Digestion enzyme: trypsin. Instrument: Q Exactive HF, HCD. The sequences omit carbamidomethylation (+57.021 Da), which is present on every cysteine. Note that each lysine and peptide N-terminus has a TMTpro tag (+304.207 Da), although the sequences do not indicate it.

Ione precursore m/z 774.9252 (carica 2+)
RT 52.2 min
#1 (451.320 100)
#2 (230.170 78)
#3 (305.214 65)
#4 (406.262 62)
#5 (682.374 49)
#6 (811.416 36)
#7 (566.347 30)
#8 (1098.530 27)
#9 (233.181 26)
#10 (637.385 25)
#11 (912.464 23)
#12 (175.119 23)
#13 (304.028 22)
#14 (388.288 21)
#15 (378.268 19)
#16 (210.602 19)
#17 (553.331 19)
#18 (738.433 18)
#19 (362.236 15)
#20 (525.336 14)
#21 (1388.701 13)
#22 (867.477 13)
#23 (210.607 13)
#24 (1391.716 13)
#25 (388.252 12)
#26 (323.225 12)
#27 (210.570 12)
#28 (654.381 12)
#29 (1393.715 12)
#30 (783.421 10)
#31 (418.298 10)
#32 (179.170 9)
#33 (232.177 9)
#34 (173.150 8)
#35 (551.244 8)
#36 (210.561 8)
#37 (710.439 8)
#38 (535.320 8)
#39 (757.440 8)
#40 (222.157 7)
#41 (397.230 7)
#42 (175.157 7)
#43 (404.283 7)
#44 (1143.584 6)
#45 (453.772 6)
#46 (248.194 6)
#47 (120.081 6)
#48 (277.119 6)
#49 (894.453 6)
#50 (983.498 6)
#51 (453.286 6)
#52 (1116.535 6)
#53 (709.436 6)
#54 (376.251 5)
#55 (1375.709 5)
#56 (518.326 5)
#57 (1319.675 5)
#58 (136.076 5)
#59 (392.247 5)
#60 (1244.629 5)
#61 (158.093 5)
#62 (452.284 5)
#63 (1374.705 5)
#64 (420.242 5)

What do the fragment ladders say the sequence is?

Precursor (2+) at m/z 774.9252: neutral mass 1547.836 Da.

y ions read from the C-terminal end; the starting point is water plus a proton (19.018):
y1 451.320: +432.302 = K(+304.21)
y2 566.347: +115.027 = D
y3 637.385: +71.038 = A
y4 738.433: +101.048 = T
y5 867.477: +129.044 = E
y7 1143.584: +276.107 = tentatively E + F, order unknown
Gap between the last y ion and the whole peptide (MH+): 405.26 = T with the terminal +304.21

b series, reading in from the N-terminus, initial value a proton (1.007):
b1 406.262: +405.255 = T with the terminal +304.21
b2 553.331: +147.069 = F
b3 682.374: +129.043 = E
b4 811.416: +129.042 = E
b5 912.464: +101.048 = T
b6 983.498: +71.034 = A
b7 1098.530: +115.032 = D
Spacing between the final b ion and MH+ minus water: 432.30 = K(+304.21)

The matched peptide reads TFEETADK and has a calculated mass of 1547.833 Da.

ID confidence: high, 99%
Fragment assignments:
immonium F	120.081
int(FE)	277.119
intact tag	305.214
a1	378.268
b1	406.262
y1	451.320
a2	525.336
b2-H2O	535.320
b2	553.331
y2	566.347
y3	637.385
a3	654.381
b3	682.374
y4	738.433
a4	783.421
b4	811.416
y5	867.477
b5-H2O	894.453
b5	912.464
b6	983.498
b7	1098.530
y7	1143.584